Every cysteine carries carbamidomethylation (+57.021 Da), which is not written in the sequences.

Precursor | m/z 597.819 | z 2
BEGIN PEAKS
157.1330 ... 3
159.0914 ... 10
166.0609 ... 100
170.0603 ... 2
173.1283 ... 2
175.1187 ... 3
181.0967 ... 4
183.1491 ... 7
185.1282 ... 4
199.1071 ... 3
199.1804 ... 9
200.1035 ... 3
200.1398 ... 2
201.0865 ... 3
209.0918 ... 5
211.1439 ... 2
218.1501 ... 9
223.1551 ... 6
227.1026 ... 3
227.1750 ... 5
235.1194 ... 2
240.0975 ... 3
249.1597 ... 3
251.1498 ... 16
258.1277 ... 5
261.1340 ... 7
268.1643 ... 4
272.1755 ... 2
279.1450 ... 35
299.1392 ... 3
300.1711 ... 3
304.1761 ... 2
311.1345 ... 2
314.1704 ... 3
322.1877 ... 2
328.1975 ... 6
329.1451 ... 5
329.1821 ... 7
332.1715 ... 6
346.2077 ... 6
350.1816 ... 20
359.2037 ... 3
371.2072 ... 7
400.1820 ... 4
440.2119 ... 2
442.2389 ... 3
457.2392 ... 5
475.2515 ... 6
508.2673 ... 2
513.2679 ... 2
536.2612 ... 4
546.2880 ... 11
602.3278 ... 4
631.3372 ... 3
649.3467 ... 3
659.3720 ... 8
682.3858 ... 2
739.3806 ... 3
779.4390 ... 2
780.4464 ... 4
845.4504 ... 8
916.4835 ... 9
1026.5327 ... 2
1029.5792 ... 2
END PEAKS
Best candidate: (fo)-HIAWLAEQAK
Reliability: good, 90%
Could also be: none close
Modified residues: formylation on the N-terminus
Calculated mass: 1193.6193 Da
Intensity explained: 76%
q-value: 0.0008
Protein match: Beta-2-syntrophin (Sntb2, Q61235)
Protein's organism: Mus musculus
Residues whose order the peaks leave open: A9-K10
Ion assignments:
- b1, 166.06
- b2, 279.15
- b3, 350.18
- a2, 251.15
- y5, 546.29
- imm W, 159.09
- y8, 916.48
- y2, 218.15
- y6, 659.37
- y7, 845.45
- y3-NH3, 329.18
- int IAW, 371.21
- b2-H2O, 261.13
- y4, 475.25
- y3, 346.21
- y3-H2O, 328.20
- b3-H2O, 332.17
- int AEQ, 329.15
- y4-H2O, 457.24
- int IA, 185.13
- b4, 536.26
- int AEQA, 400.18
- int IA-CO, 157.13
- b5, 649.35
- b5-H2O, 631.34
- int AE, 201.09
- int WL, 300.17
- int LAE, 314.17
- int QA, 200.10
- int WL-CO, 272.18
- y9, 1029.58
- a4, 508.27
- a3, 322.19
- y2-H2O, 200.14
- int AEQ-H2O, 311.13

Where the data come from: Organism of origin: Mus musculus. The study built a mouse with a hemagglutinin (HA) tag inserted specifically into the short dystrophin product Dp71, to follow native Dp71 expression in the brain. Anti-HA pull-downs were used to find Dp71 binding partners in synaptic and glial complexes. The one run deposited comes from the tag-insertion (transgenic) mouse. The protein sample was treated with trypsin for digestion. Spectra were recorded on Q Exactive using HCD fragmentation.